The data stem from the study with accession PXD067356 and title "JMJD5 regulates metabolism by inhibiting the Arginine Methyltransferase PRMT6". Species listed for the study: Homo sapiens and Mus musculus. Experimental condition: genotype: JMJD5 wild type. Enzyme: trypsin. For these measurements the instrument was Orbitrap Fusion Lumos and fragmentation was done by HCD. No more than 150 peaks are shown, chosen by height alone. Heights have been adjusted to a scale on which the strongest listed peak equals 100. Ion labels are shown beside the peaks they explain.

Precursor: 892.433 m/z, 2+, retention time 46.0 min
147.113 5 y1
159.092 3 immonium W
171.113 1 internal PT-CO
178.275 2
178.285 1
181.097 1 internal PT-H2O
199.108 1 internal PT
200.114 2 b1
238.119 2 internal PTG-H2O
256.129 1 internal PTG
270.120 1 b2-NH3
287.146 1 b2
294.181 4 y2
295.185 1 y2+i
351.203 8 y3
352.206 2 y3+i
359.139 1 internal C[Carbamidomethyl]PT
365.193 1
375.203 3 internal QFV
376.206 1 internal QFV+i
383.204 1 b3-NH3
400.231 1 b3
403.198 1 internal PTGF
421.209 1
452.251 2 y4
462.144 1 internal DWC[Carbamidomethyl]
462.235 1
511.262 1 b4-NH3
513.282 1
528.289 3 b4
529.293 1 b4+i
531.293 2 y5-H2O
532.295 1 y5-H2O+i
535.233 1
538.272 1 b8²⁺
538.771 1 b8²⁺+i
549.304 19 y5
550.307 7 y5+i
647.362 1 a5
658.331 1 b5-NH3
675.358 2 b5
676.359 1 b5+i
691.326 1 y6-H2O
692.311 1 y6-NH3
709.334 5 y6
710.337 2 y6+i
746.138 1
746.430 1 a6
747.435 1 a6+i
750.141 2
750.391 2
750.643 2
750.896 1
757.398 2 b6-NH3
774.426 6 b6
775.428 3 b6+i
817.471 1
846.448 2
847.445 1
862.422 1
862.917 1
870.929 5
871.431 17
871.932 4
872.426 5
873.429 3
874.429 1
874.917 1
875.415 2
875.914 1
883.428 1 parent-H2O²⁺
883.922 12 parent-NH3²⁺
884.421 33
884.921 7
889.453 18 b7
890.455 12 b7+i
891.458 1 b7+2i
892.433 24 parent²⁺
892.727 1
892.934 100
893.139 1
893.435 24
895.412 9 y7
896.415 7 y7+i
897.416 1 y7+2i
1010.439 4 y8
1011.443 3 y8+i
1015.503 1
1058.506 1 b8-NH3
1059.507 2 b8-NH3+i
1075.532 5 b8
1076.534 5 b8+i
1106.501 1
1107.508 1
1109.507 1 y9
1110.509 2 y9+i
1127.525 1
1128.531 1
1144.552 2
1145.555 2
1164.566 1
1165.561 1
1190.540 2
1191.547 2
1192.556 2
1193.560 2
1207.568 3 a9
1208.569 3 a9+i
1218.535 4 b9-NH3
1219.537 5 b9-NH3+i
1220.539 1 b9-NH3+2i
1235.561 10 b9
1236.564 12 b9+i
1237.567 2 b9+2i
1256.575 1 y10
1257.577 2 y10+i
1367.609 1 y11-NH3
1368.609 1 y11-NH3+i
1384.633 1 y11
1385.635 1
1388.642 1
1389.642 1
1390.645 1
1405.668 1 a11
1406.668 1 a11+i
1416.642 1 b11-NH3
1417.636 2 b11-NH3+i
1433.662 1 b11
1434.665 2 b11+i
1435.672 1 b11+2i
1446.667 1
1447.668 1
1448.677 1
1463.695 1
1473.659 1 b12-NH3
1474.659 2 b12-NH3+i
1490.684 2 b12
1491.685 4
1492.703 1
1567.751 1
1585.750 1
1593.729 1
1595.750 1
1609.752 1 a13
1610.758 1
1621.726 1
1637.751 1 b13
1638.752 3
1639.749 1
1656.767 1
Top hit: [Carbamyl]-RSIQFVDWC[Carbamidomethyl]PTGFK 80%
Precursor neutral mass: 1782.851 Da